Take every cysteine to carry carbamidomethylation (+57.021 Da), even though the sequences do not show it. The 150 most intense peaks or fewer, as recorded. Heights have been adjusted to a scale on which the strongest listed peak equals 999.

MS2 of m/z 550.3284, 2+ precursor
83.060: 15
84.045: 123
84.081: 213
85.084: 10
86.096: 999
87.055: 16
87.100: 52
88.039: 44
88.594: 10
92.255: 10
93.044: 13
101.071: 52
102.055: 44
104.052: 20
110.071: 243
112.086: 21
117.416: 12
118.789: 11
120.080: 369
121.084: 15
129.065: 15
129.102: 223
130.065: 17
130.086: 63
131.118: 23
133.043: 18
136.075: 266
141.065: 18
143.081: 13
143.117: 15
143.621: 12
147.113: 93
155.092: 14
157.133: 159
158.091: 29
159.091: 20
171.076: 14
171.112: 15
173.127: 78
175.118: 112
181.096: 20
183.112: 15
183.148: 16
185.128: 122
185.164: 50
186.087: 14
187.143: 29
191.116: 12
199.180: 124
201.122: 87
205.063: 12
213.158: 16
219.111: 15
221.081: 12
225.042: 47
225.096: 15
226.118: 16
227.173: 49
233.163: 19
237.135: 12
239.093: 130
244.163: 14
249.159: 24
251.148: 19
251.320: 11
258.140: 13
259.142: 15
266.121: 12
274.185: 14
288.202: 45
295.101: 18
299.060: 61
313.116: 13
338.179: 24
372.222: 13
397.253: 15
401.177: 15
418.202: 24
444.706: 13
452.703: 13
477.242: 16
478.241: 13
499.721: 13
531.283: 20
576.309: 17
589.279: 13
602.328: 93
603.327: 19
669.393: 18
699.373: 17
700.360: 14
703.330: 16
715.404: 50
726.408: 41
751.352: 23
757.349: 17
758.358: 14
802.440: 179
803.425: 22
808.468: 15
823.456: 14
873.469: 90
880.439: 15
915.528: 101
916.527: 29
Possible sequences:
1. AIISLALNER | 99%
Modified residues: none; Formula: C48H86N14O15; Theoretical neutral mass: 1098.6397 Da; Mass error: +2.3 ppm; Matched intensity: 39%; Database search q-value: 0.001; Protein match: RUN domain-containing protein 1 (MEDL_37790, A0A8S3SYB6); Taxon: Mytilus edulis
Annotation: y(1) (175.118), y(3) (418.202), y(4) (531.283), y(5) (602.328), y(6) (715.404), y(7) (802.440), y(8) (915.528), b(2) (185.128), y(1)-NH3 (158.091), y(3)-NH3 (401.177), a(2) (157.133), E-H2O immonium (84.045), L/I immonium (86.096), N immonium (87.055), E immonium (102.055), R-NH3 immonium (112.086), L/I immonium M+1 (87.100), y(5) M+1 (603.327), y(8) M+1 (916.527)

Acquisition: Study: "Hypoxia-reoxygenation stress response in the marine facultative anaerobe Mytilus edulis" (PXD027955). Source organism: Mytilus edulis. Recorded for this sample: material: digestive gland mitochondria; extract: phosphoprotein enrichment; treatment: hypoxia-reoxygenation (10 min anoxia, 15 min reoxygenation). The enzyme used for digestion was trypsin. The measurements were made on Q Exactive.